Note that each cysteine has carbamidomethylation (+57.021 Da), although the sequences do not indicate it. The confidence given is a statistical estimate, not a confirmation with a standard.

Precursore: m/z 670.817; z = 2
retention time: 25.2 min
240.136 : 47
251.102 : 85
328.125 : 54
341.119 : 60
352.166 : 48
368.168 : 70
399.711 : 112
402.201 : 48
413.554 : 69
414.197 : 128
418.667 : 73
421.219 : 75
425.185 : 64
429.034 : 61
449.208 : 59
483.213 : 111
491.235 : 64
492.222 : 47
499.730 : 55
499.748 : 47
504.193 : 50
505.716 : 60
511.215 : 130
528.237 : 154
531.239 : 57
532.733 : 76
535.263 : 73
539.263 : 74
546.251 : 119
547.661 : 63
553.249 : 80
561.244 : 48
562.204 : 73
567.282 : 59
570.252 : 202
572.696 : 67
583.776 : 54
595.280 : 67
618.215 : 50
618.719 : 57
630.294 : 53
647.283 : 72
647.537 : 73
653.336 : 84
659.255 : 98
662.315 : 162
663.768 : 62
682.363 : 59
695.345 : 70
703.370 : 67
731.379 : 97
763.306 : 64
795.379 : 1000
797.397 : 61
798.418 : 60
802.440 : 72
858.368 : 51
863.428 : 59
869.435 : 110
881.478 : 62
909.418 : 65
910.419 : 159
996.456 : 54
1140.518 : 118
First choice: SLGSSNPYNM(ox)VR - very high, 99%
PTMs: oxidation on M10
Elemental formula: C55H89N17O20S
Cleavages seen: 6 of 11
Source protein: Small ribosomal subunit protein uS5 (rpsE, Q57CS5)
Organism: Brucella abortus
Residues the ladder does not order: S1-L2, G3-S4, P7-Y8, M10-R12
Peak annotations:
240.14 b3-H2O
414.20 b5-H2O
421.22 y3
528.24 b6-H2O
535.26 y4
546.25 b6
731.38 y6-CH4SO
795.38 y6
909.42 y7
996.46 y8
1140.52 y10

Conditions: The origin of the sample is Brucella abortus. Protein digestion was performed with trypsin. Data were collected on timsTOF Pro.